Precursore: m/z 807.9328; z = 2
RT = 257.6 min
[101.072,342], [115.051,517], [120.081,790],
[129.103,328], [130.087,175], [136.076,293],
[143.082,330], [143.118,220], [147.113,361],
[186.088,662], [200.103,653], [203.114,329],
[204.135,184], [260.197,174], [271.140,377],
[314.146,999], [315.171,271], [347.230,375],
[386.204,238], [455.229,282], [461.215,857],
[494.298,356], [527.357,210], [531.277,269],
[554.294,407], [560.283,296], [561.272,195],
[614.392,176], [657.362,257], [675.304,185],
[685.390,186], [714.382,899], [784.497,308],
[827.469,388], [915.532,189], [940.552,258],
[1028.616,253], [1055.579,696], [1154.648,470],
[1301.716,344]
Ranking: {"[Carbamyl]-AAQFVDLLGYFSLK": "99%"}
Modified residues: carbamylation on the N-terminus; Elemental formula: C77H115N17O21; Calculated mass: 1613.8453 Da; Mass error: +3.5 ppm; Matched intensity: 71%; Observed mass: 1613.851 Da; Residues the ladder does not order: none
Peaks accounted for:
314.15,b3
714.38,y6
461.22,b4
120.08,imm. F
1055.58,y9
186.09,b2
200.10,int(AQ)
115.05,b1
1154.65,y10
827.47,y7
347.23,y3
147.11,y1
494.30,y4
1301.72,y11
101.07,imm. Q
129.10,y1-H2O
560.28,b5
136.08,imm. Y
940.55,y8
657.36,y5
675.30,b6
130.09,y1-NH3
260.20,y2

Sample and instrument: Origin (species): Homo sapiens. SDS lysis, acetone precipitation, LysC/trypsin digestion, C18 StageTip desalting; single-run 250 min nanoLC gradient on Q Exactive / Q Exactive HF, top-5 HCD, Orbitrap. Conditions of this sample: material: cell line; strain: SNU119. Digestion of the proteins employed trypsin. The experiment used HCD for fragmentation.